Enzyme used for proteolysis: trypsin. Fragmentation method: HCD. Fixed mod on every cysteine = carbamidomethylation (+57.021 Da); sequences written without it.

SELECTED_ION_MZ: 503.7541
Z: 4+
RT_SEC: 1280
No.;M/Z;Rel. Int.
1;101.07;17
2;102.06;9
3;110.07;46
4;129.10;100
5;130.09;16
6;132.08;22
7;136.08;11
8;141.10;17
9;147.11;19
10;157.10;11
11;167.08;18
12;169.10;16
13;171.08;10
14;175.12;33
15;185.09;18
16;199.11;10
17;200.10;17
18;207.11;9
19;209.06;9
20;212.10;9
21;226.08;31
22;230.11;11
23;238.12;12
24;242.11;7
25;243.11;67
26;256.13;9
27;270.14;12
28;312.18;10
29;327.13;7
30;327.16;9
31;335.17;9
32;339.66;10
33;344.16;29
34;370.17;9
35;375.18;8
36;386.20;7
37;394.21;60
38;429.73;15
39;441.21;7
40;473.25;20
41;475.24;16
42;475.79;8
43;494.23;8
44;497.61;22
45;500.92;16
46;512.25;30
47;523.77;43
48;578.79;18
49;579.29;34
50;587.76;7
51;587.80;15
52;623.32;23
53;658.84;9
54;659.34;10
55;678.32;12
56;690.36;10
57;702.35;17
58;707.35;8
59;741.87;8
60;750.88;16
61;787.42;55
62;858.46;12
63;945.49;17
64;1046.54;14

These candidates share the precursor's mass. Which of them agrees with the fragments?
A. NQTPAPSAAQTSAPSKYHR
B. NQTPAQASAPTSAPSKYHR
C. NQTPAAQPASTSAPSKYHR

Best fit: A
Matched b and y ions stand at 22 for A, 18 for B and 18 for C.

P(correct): 0.99
Fragment annotation:
101.07	Q immonium
110.07	H immonium
136.08	Y immonium
141.10	internal PA-CO
157.10	internal PS-CO
167.08	internal PS-H2O
169.10	internal PA
175.12	y1
185.09	internal PS
199.11	internal TP
200.10	internal AQ
212.10	internal QT-H2O
226.08	b2-NH3
230.11	internal QT
238.12	internal APS-H2O
243.11	b2
256.13	internal APS
270.14	internal TPA
312.18	y2
327.13	b3-NH3
327.16	internal QTP
344.16	b3
394.21	y6++
429.73	y7++
441.21	b4
473.25	y8++
475.24	y3
494.23	b5-H2O
500.92	y14+++
512.25	b5
523.77	y9++
578.79	y10-H2O++
579.29	y10-NH3++
587.80	y10++
623.32	y11++
658.84	y12++
659.34	y12++ iso1
678.32	b7-H2O
690.36	y5
702.35	y13++
741.87	y14-H2O++
750.88	y14++
787.42	y6
858.46	y7
945.49	y8
1046.54	y9